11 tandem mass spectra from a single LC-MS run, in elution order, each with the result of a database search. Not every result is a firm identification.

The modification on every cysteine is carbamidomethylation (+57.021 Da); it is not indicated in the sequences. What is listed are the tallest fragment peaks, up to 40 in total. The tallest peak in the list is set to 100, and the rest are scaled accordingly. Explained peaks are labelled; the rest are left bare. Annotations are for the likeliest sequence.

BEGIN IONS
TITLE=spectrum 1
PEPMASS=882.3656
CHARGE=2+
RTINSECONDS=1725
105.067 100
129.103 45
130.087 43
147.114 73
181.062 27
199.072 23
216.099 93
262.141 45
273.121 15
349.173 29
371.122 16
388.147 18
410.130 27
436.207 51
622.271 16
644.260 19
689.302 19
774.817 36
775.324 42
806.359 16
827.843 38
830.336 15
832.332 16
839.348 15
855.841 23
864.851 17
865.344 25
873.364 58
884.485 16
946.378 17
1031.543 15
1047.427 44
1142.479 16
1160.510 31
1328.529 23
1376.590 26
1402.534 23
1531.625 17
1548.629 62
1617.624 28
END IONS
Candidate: unidentified

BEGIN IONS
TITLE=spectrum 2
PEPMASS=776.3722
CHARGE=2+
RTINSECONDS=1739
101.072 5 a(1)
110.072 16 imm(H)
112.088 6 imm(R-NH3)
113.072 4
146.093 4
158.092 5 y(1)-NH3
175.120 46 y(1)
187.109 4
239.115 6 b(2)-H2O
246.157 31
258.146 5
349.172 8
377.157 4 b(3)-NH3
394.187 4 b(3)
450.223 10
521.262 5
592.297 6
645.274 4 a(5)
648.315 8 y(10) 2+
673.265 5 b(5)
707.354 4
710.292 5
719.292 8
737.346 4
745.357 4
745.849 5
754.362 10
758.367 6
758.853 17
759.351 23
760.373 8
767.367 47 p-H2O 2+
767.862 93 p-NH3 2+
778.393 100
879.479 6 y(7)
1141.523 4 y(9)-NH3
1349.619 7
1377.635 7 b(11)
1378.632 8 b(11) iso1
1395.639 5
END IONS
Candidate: QQHQELAYQTQR, carrying a sodium ion in place of a proton (+21.982 Da) at an undetermined site
P(correct): 35%

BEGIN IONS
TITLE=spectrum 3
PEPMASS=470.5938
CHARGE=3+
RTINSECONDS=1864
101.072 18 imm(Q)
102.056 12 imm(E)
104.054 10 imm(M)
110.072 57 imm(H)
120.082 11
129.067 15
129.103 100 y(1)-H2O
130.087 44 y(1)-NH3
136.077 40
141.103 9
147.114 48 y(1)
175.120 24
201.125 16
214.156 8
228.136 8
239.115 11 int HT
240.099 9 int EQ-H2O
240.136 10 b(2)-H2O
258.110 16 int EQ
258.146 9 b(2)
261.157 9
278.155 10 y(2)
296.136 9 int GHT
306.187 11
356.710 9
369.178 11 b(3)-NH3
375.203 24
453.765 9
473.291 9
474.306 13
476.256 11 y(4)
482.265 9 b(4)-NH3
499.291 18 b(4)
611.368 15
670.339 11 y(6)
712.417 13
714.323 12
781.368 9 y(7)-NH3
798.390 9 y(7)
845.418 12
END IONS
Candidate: KEQIIQGHTPMK
P(correct): 99%
Protein's organism: Candida albicans; Peptide ends: one end was not made by the enzyme; Residues the ladder does not order: K1-E2, Q3-I4, G7-H8, T9-P10

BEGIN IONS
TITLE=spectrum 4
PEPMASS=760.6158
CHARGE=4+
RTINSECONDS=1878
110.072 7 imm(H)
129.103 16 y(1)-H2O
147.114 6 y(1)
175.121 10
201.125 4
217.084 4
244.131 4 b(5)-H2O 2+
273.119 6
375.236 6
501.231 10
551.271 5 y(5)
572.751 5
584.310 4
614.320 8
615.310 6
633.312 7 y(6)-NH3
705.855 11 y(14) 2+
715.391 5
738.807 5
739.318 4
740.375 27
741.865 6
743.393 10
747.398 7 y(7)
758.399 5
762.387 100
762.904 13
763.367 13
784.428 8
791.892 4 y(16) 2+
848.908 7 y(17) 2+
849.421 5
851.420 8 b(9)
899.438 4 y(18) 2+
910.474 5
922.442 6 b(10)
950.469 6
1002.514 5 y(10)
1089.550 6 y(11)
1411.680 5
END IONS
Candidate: KSTSTSTSAATDTTNTAPSHSGPTPVTSSEK as its M+3 isotope
P(correct): 85%
Not ruled out: KSTSTSTSAATDTTN(deam)TAPSHSGPTPVTSSEK as its M+2 isotope, probability 5%
Either deamidation, or the instrument picked a heavier isotope.
Protein's organism: Candida albicans; Residues the ladder does not order: K1-A9, T11-T13, T16-A17, P18-H20, G22-T24, P25-V26, T27-E30

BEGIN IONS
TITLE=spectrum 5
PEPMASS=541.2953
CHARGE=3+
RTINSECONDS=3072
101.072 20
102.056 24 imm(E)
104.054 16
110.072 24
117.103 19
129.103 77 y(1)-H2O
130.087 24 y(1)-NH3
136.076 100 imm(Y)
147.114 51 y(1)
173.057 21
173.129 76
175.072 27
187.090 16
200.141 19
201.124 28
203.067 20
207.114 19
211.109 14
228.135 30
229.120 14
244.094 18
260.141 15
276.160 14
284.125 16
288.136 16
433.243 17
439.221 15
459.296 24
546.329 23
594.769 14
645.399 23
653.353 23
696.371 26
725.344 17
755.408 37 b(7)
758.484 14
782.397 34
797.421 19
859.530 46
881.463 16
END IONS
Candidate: RLVGDVDYEEVAKK as its M+1 isotope
P(correct): 60%

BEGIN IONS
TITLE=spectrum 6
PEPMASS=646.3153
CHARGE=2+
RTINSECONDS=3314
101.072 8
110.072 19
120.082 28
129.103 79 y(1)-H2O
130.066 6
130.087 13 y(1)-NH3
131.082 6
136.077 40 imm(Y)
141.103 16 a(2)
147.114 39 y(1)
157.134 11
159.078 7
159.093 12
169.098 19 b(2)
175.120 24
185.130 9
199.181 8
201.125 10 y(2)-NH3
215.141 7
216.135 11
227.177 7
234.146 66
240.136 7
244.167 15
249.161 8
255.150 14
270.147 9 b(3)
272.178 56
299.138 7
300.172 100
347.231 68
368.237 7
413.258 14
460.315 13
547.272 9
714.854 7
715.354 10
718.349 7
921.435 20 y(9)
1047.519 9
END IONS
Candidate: PATTPEGAYDAAK
P(correct): 55%

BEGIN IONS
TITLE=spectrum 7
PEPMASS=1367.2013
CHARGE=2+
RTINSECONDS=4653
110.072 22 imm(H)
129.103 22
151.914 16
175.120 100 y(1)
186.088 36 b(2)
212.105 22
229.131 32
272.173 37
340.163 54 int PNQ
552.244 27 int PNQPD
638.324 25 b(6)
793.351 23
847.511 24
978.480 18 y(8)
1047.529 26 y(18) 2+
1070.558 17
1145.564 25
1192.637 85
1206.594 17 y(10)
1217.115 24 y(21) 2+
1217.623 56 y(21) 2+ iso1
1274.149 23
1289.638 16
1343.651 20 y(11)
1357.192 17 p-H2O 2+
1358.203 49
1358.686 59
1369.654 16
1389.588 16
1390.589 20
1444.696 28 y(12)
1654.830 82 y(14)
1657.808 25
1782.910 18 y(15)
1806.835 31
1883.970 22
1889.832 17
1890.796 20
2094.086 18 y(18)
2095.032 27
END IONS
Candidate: ANLPNQPDVKPLTHVENMQTTIDR as its M+2 isotope
P(correct): 85%
Protein's organism: Candida albicans; Residues the ladder does not order: A1-N2, P4-Q6, P7-V9, P11-L12, V15-E16, N17-D23

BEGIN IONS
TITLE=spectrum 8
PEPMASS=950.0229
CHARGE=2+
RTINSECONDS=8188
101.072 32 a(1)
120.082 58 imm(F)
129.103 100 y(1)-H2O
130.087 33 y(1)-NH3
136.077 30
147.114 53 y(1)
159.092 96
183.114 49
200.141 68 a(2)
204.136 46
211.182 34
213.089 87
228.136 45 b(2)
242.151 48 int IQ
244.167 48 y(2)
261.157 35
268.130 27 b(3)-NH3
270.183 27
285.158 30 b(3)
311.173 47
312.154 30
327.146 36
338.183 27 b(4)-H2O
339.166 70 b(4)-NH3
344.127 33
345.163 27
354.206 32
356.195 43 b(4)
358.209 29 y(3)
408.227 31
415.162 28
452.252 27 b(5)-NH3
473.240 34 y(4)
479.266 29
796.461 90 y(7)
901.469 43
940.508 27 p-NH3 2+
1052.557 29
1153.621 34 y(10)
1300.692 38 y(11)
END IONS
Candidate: QVGAIQFDLEPLIDNPK as its M+2 isotope
P(correct): 90%
Protein's organism: Candida albicans; Residues the ladder does not order: Q1-V2, I5-Q6, D8-E10, P11-I13

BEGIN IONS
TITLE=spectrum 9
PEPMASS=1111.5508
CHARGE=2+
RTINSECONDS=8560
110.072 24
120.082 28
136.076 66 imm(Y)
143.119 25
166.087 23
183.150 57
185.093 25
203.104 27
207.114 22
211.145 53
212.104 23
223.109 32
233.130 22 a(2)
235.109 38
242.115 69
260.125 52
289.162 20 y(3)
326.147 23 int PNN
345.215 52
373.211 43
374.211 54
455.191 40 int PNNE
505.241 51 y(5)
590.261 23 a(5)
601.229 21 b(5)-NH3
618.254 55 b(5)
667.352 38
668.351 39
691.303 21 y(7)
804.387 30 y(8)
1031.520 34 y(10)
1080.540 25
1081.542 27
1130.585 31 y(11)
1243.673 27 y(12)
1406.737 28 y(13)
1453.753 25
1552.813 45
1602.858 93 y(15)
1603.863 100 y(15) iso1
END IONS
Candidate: YPNNEPVYLVNILADSEGGR as its M+2 isotope
P(correct): 65%
Not ruled out: YPNN(deam)EPVYLVNILADSEGGR as its M+1 isotope, probability 15%; YPN(deam)NEPVYLVNILADSEGGR as its M+1 isotope, probability 10%
Either deamidation, or the instrument picked a heavier isotope.
Protein's organism: Candida albicans

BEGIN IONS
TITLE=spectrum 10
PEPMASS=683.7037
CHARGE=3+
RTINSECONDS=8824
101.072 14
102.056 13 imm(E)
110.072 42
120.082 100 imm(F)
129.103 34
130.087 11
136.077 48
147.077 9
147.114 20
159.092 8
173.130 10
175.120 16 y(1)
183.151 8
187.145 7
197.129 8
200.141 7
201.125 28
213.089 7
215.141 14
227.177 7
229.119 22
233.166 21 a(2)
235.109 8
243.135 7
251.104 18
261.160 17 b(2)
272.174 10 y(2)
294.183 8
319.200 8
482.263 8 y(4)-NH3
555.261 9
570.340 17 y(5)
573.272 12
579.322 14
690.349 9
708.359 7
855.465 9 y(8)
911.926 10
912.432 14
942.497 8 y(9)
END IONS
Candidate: FIITEGLFANSGDIANLPR as its M+1 isotope
P(correct): 85%
Protein's organism: Candida albicans; Residues the ladder does not order: F1-I2, I3-N10, G12-I14, A15-L17

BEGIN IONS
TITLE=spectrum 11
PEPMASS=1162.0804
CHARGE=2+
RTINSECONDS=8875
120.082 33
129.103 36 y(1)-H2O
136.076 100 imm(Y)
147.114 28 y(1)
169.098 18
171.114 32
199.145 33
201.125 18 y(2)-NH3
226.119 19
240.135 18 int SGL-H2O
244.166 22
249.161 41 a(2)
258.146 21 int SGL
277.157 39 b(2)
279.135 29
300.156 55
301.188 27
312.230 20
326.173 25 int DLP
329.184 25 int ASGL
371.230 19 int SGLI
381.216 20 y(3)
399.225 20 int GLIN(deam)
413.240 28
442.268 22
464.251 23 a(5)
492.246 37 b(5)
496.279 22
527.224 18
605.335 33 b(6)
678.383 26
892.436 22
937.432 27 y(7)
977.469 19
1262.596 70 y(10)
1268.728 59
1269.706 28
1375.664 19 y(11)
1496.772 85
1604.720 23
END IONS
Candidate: IYASGLIN(deam)DLPLDTYYEYAK
P(correct): 75%
Not ruled out: IYASGLINDLPLDTYYEYAK as its M+1 isotope, probability 15%
Either deamidation, or the instrument picked a heavier isotope.
Protein's organism: Candida albicans

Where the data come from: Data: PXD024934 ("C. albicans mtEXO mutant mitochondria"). Organism of origin: Candida albicans. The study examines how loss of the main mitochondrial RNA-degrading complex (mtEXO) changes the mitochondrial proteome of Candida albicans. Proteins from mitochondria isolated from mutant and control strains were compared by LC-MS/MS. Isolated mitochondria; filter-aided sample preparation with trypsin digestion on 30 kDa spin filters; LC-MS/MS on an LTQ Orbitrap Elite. Digested with trypsin. Acquisition details: instrument LTQ Orbitrap Elite, fragmentation HCD.